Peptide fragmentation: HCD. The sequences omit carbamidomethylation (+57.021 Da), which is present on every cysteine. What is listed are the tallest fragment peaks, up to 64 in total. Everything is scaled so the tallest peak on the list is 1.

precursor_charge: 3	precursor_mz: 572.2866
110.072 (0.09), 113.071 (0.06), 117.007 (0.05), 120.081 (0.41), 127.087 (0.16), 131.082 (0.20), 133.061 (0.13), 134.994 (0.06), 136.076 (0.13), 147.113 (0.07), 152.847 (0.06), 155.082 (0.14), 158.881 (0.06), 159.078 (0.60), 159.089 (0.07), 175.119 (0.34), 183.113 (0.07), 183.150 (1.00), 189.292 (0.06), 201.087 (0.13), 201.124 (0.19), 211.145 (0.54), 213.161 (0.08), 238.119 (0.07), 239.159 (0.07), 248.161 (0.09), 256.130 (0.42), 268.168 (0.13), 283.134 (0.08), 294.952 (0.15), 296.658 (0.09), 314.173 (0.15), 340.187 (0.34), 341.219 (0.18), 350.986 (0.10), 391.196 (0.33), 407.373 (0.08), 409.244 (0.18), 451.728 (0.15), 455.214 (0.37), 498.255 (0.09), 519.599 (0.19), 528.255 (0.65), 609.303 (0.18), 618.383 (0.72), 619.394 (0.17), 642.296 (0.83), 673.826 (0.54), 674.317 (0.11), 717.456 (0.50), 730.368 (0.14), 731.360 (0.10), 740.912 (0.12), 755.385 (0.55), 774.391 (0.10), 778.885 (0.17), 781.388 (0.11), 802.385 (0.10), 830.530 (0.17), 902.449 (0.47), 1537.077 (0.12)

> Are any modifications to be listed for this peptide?
No modifications to list.

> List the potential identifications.
TGPLEDSLFLNHSER (0.99)

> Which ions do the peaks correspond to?
- 110.072: immonium H
- 120.081: immonium F
- 127.087: GP-CO internal
- 131.082: a2
- 155.082: GP internal
- 159.078: b2
- 175.119: y1
- 183.113: SL-H2O internal
- 183.150: PL-CO internal
- 201.124: SL internal
- 211.145: PL internal
- 238.119: b3-H2O
- 256.130: b3
- 268.168: GPL internal
- 340.187: PLE internal
- 391.196: y3
- 451.728: y7++
- 455.214: PLED internal
- 498.255: b5
- 519.599: y13+++
- 528.255: y4
- 609.303: y10++
- 642.296: y5
- 673.826: y11++
- 730.368: y12++
- 755.385: y6
- 778.885: y13++
- 902.449: y7